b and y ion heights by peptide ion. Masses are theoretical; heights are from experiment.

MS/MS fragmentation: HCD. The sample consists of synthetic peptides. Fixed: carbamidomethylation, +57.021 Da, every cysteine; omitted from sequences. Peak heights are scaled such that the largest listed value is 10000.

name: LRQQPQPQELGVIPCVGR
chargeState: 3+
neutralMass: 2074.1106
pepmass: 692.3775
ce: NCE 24
masses: [232.140,294.650,351.192,376.214,424.741,488.770,526.310,553.291,588.292,609.833,638.344,662.856,687.878,701.376,744.420,751.421,775.411,800.445,857.466,970.550,1099.593,1105.575,1324.704,1374.749]
heights: [365,2173,901,837,290,1453,2491,4580,10000,2786,4963,4888,4490,3174,967,7305,477,1761,7642,2124,1274,1056,1078,601]
ann: ["y2","y5^2","y6^2","b6^2","b7^2","b8^2","b4","b9^2","y5","b10^2","b11^2","y12^2","b12^2","y6","b13^2","b6","y14^2","y7","y8","y9","y10","b9","y12","b12"]

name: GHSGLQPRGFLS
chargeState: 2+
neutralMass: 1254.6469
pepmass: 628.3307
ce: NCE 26
masses: [106.050,110.071,195.088,219.134,282.120,339.141,417.222,445.733,452.225,519.267,531.291,575.809,579.325,580.284,599.820,676.378,804.436,833.438,890.459,917.520,974.542,1037.528,1061.574,1150.612]
heights: [62,180,10000,267,2522,470,123,82,1387,1259,50,4641,87,2347,1232,3264,1277,62,41,402,2343,160,5303,52]
ann: ["y1","imm. H","b2","y2","b3","b4","b8^2","b9^2","b5","b10^2","y10^2","b11^2","y5","b6","y11^2","y6","y7","b8","b9","y8","y9","b10","y10","b11"]

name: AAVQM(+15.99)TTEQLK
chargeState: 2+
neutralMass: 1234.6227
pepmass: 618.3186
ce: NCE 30
masses: [143.081,147.113,242.150,260.197,370.208,388.255,497.747,517.298,547.282,719.393,866.429,994.487,1093.556]
heights: [3425,4377,3301,1663,945,1199,4519,734,3762,7266,10000,4851,1113]
ann: ["b2","y1","b3","y2","b4","y3","y8^2","y4","y9^2","y6","y7","y8","y9"]

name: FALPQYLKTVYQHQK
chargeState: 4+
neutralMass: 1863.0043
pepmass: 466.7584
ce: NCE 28
masses: [147.113,219.113,275.171,332.197,352.180,401.714,412.230,436.575,452.238,479.261,511.612,516.285,540.289,549.307,557.308,572.827,572.986,654.359,703.352,718.388,766.915,802.421,903.468,1031.563,1144.647,1307.711]
heights: [486,2393,232,225,160,36,541,51,183,82,10000,392,249,1841,119,372,86,1534,1035,1139,3621,291,388,157,76,74]
ann: ["y1","b2","y2","b3","y5^2","y6^2","y3","y10^3","y7^2","y11^3","y12^3","y8^2","y4","y13^3","b5","y9^2","y14^3","y10^2","y5","y11^2","y12^2","y6","y7","y8","y9","y10"]

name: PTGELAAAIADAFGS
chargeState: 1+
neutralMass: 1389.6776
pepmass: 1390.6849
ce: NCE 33
masses: [199.108,256.129,310.140,385.172,498.256,567.241,569.293,640.330,711.367,751.362,824.451,895.488,1010.515,1081.552]
heights: [1752,1272,253,10000,6201,127,7163,8423,9341,115,1890,606,970,321]
ann: ["b2","b3","y3","b4","b5","y6","b6","b7","b8","y8","b9","b10","b11","b12"]